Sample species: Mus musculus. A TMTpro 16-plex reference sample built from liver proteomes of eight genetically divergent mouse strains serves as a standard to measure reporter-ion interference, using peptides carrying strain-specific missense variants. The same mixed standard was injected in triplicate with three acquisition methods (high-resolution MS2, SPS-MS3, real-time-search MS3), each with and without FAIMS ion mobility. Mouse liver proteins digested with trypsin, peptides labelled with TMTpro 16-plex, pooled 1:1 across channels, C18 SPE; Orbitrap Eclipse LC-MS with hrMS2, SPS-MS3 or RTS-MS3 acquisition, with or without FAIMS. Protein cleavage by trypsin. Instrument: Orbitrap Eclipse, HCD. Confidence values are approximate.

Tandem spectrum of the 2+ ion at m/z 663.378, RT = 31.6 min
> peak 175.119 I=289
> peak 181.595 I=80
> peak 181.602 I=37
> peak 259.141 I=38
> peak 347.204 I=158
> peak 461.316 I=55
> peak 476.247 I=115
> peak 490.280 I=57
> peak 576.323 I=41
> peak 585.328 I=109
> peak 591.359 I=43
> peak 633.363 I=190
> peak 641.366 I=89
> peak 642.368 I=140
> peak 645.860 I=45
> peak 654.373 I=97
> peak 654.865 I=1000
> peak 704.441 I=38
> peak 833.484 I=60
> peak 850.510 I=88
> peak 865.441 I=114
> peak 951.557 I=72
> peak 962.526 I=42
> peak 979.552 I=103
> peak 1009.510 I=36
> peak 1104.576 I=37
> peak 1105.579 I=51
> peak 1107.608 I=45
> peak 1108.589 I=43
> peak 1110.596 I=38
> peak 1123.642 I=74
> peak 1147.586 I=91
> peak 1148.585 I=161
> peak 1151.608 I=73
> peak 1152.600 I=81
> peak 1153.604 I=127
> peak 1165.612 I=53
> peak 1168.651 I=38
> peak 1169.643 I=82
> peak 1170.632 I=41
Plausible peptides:
- (+304.21)-RFLEEATR (prob. 99%)
Modifications: a TMTpro tag on the N-terminus; Formula: C52[13C]7H97N15[15N]2O17; Calculated mass: 1324.7424 Da; Intensity explained: 58%; Bonds covered: 4 of 7; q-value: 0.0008; Protein match: Carbamoyl-phosphate synthase [ammonia], mitochondrial (Cps1, Q8C196); Species: Mus musculus; Neutral mass: 1324.741 Da; Order taken from the database: F2-E4, A6-T7
Peak labels:
y1 175.119
y3 347.204
y4 476.247
y7 865.441
b1 461.316
b4 850.510
b5 979.552
b5^2+ 490.280
b7^2+ 576.323
y2-17 259.141
b2-17 591.359
b3-17 704.441
b4-17 833.484
b5-17 962.526
a5 951.557
precursor-18^2+ 654.373
precursor-17^2+ 654.865